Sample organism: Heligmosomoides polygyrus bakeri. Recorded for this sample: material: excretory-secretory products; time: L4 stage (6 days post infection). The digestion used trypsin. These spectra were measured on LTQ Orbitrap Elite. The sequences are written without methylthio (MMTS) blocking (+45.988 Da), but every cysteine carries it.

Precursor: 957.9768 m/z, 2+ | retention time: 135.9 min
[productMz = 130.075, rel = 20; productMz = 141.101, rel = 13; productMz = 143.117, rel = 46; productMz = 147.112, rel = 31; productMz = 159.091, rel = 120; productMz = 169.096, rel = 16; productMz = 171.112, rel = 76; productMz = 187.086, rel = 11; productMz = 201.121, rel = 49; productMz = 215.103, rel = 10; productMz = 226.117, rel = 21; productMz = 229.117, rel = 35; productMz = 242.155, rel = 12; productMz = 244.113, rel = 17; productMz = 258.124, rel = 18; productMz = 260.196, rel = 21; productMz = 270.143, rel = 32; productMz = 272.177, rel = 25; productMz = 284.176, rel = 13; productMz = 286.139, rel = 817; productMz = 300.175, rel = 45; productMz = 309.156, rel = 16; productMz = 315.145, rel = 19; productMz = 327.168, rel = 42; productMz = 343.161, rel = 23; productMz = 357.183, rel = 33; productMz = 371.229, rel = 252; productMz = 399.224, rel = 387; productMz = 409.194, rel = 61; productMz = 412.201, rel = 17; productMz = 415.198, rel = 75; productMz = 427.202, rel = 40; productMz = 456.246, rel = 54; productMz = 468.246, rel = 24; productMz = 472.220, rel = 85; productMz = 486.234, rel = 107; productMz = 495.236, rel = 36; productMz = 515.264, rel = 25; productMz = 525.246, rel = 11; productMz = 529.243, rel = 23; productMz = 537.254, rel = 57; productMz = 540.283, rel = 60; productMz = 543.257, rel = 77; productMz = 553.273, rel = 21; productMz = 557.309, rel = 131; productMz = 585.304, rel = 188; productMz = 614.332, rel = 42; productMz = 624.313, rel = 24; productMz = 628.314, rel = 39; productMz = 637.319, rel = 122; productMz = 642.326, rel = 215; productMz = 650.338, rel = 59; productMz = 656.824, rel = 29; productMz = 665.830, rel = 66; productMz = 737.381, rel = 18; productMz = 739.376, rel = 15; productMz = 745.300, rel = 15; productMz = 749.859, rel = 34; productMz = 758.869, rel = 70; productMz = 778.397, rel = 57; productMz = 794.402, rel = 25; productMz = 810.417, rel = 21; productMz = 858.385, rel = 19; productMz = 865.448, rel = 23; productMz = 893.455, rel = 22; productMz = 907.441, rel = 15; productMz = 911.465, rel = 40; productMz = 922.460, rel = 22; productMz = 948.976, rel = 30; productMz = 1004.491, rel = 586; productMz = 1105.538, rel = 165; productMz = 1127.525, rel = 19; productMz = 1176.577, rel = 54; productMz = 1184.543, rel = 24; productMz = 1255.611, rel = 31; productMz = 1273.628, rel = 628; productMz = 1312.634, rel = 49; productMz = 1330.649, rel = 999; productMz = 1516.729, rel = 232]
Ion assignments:
mz,ion
1330.649,y12
286.139,b3
1273.628,y11
1004.491,y8
399.224,b4
371.229,a4
1516.729,y13
642.326,b6
585.304,b5
1105.538,y9
557.309,a5
637.319,y11 2+
159.091,imm W
472.220,int(DLWG)
171.112,b2
415.198,int(DLW)
758.869,y13 2+
665.830,y12 2+
409.194,y3
650.338,y5
778.397,y6
537.254,y4
1176.577,y10
1312.634,y12-H2O
143.117,a2
614.332,a6
327.168,int(GPAT)
911.465,b9
628.314,y11-H2O 2+
229.117,int(DL)
749.859,y13-H2O 2+
270.143,int(PAT)
1255.611,y11-H2O
147.112,y1
948.976,precursor-H2O 2+
656.824,y12-H2O 2+
624.313,b6-H2O
468.246,int(PEQL)
922.460,y16 2+
893.455,b9-H2O
226.117,int(GPA)
260.196,y2
810.417,b8
553.273,y9 2+
412.201,int(WGPA)
169.096,int(PA)
739.376,b7
907.441,y7
745.300,int(PEQLQC)
141.101,int(PA-CO)
215.103,int(VD)
What it could be:
1. AVDLWGPATPEQLQCLK (confidence 99%)
Chemical formula: C85H135N21O25S2
Calculated monoisotopic mass: 1913.9379 Da
Precursor mass error: +0.6 ppm
Explained intensity: 88%
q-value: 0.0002
Precursor neutral mass: 1913.939 Da
Termini: one end was not made by the enzyme
Stretches of unproven order: none